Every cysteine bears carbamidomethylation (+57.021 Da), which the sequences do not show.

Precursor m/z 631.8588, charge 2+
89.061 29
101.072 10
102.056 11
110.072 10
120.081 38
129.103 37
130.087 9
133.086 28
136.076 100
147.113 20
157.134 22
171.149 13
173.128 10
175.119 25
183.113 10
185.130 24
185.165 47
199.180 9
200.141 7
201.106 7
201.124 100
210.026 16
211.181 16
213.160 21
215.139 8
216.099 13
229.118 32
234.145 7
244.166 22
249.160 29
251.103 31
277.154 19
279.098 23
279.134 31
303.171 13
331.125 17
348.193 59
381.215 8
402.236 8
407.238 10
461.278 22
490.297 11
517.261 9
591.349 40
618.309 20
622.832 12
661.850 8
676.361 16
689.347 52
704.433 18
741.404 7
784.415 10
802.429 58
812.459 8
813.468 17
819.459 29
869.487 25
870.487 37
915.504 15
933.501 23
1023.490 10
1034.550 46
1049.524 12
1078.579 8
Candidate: ALYLIATN(deam)GTPK
How sure: highly likely, 90%
PTMs: deamidation on N8; Elemental formula: C58H95N13O18; Precursor mass error: +8.9 ppm; Share of listed intensity explained: 34%; Observed mass: 1261.703 Da; Order taken from the database: A1-L2, G9-T10
Matched peaks:
y1-H2O	129.103
y1-NH3	130.087
immonium Y	136.076
y1	147.113
a2	157.134
b2	185.130
y2	244.166
b3	348.193
y4	402.236
b4	461.278
y5	517.261
y6	618.309
y7	689.347
y8-H2O	784.415
y8	802.429
y9	915.504
y10	1078.579

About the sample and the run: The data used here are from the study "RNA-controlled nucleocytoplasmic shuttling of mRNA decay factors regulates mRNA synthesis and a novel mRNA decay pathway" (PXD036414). Taxonomy: Saccharomyces cerevisiae. Sample conditions: treatment: anti-FLAG pull-down (bait Xrn1-FLAG); extract: SDS-PAGE in-gel tryptic digest. The protease here was trypsin. Tandem mass spectra were obtained on Q Exactive by means of HCD fragmentation.